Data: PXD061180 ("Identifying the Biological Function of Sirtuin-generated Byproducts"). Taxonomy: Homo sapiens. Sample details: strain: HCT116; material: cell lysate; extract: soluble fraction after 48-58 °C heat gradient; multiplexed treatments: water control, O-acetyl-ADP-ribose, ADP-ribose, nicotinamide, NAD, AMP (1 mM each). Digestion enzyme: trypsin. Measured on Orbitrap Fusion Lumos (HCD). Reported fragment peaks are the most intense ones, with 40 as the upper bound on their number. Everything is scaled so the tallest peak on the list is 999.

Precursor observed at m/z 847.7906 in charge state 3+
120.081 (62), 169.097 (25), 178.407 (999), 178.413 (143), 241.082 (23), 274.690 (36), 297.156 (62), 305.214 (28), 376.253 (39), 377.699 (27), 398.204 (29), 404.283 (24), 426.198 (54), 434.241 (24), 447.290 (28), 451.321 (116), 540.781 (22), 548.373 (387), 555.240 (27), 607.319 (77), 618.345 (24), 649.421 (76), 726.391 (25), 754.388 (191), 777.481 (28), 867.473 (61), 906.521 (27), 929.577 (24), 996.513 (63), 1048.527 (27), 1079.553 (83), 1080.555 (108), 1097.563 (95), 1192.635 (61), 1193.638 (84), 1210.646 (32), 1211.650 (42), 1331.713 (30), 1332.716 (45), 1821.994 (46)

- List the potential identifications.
  - [TMTpro]-AAC[Carbamidomethyl]FLETLPAQEEQTPK[TMTpro] 99%

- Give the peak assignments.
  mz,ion
120.081,immonium F
169.097,internal PA
274.690,y2^2
297.156,internal PAQ
305.214,tag ion
376.253,b1
426.198,internal PAQE
447.290,b2
451.321,y1
548.373,y2
555.240,internal PAQEE
607.319,b3
649.421,y3
726.391,a4
754.388,b4
777.481,y4
867.473,b5
906.521,y5
996.513,b6
1079.553,b7-H2O
1080.555,b7-H2O+i
1097.563,b7
1192.635,b8-H2O
1193.638,b8-H2O+i
1210.646,b8
1211.650,b8+i
1331.713,y9
1332.716,y9+i